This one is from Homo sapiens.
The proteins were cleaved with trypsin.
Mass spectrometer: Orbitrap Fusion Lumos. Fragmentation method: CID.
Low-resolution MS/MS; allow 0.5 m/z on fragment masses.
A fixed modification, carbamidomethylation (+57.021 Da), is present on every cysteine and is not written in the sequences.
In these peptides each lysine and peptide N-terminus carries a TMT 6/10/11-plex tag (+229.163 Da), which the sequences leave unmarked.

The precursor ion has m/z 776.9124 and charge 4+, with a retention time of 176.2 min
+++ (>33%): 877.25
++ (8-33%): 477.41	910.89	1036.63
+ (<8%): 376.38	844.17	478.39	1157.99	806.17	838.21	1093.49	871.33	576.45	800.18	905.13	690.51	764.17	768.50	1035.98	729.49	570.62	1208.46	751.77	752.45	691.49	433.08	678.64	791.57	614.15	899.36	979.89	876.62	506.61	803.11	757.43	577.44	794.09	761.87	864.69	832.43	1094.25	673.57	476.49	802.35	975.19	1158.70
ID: HLSLALFQSFETGHCLNETNVTK (very high)
Modifications: only the fixed ones | Molecular formula: C132[13C]8H220N34[15N]2O41S | Calculated monoisotopic mass: 3103.6167 Da | Share of listed intensity explained: 65% | Bonds covered: 6 of 22 | Organism: Homo sapiens
Assigned peaks: 877.25 b21^3, 477.41 y2, 910.89 b22^3, 376.38 y1, 478.39 y2 isotope, 576.45 y3, 690.51 y4, 1035.98 b16^2, 570.62 b8^2, 1208.46 b19^2, 691.49 y4 isotope, 577.44 y3 isotope